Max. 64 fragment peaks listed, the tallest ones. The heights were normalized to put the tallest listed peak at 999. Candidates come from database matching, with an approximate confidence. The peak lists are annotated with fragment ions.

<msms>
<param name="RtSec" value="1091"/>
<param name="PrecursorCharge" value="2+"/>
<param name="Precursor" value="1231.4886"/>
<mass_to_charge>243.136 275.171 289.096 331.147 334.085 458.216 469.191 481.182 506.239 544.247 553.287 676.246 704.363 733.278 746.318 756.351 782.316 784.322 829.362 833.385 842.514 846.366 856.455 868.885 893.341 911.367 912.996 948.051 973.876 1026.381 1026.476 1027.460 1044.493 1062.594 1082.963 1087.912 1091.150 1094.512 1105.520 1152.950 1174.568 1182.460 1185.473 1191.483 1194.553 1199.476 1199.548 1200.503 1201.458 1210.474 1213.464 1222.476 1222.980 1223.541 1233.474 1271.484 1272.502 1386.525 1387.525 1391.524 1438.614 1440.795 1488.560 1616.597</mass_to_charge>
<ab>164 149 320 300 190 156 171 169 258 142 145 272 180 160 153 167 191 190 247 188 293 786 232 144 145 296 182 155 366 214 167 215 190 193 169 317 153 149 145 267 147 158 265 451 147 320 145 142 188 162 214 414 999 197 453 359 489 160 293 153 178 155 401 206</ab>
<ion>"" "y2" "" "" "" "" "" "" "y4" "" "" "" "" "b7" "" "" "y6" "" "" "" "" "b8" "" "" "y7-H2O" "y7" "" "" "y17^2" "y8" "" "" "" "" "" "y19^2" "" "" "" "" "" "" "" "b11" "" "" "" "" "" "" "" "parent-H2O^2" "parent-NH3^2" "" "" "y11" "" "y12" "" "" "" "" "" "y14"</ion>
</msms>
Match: GTELDC[Carbamidomethyl]GIETDSGTDEEM[Oxidation]AC[Carbamidomethyl]QK
Certainty: very high, 99%
Modified residues: carbamidomethylation on C6, oxidation on M18 and carbamidomethylation on C20 | Chemical formula: C94H152N26O45S3 | Precursor mass error: +2.4 ppm | Explained intensity: 35% | Bonds covered: 11 of 21 | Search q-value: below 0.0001 | From protein: Caspase-3 (Casp3, P70677) | Neutral mass: 2460.963 Da | Residues whose order the peaks leave open: G1-E3, L4-D5, C6-G7, E9-T10, S12-T14, E17-M18, A19-C20, Q21-K22

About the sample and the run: The sample was obtained from Mus musculus. The proteins underwent trypsin digestion. The peptides were measured on timsTOF Pro 2.